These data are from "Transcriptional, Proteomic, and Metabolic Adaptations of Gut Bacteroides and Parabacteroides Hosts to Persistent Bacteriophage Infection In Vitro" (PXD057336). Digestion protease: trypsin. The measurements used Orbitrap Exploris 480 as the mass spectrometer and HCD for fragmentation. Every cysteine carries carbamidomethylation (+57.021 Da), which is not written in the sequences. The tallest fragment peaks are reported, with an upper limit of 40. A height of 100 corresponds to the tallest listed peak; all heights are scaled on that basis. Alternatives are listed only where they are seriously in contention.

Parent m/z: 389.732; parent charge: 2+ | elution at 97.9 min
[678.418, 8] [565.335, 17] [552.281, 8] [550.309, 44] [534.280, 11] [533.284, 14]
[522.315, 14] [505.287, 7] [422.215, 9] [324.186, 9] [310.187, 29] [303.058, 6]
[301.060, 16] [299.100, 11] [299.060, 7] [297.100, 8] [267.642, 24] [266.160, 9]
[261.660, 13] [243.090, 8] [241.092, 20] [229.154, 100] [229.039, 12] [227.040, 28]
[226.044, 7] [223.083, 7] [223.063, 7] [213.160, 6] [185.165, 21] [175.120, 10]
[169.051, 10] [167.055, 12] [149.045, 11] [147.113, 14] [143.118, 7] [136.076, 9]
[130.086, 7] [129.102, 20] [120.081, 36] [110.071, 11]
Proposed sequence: KHGNIPL
ID confidence: 95%
Mods: none; Molecular formula: C35H59N11O9; Calculated monoisotopic mass: 777.4497 Da; Bonds covered: 3 of 6; Neutral mass: 777.449 Da
Fragment matches: {"229.154": "y2", "550.309": "b5", "522.315": "a5", "533.284": "b5-NH3", "110.071": "immonium H", "266.160": "b2", "422.215": "int(HGNI)", "324.186": "b6²⁺"}